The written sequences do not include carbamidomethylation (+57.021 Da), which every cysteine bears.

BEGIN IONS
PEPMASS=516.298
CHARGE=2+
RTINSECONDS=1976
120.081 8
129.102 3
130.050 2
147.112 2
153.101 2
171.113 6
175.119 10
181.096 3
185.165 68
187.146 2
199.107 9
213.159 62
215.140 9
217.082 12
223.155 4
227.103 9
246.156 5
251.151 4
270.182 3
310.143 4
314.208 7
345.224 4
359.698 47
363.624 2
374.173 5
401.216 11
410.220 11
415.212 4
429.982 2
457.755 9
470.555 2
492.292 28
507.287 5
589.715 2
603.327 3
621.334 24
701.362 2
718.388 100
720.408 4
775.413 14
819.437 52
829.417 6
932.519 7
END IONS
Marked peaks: y1 +R at 175.119, y2 +A at 246.156, y3 +V at 345.224, y4 +F at 492.292, y5 +E at 621.334, y6 +P at 718.388, y6^2+ at 359.698, y7 +T at 819.437, y7^2+ at 410.220, y8 +L at 932.519, b2 +VL at 213.159, b3 +T at 314.208, y5-H2O at 603.327, y6-NH3 at 701.362, y7-H2O^2+ at 401.216, y8-H2O^2+ at 457.755, a2 at 185.165, precursor-H2O^2+ at 507.287, internal VA at 171.113, internal TP-H2O at 181.096, internal LT-CO at 187.146, internal TP at 199.107, internal LT at 215.140, internal PE at 227.103, internal PEF at 374.173, imm. F at 120.081
Likeliest peptide: VLTPEFVAR
How sure: 99%
PTMs: none
Calculated monoisotopic mass: 1030.5811 Da
Share of listed intensity explained: 87%
Cleavages seen: 8 of 8
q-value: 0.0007
Protein: Formyltetrahydrofolate deformylase (purU, P37051)
Residues: 172-180
Organism: Escherichia coli
Measured neutral mass: 1030.581 Da
Order not shown by the fragments: none

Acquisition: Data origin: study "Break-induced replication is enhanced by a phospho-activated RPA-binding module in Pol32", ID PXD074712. Organisms in this study: Escherichia coli and Saccharomyces cerevisiae. Experimental condition: material: recombinant Trx-Pol32 RBM (aa 248-264) fusion protein expressed in E. coli; treatment: in vitro kinase reaction with TAP-tagged Rim11. Enzyme used for proteolysis: trypsin. Instrument used: Orbitrap Exploris 480. Fragmentation used: HCD.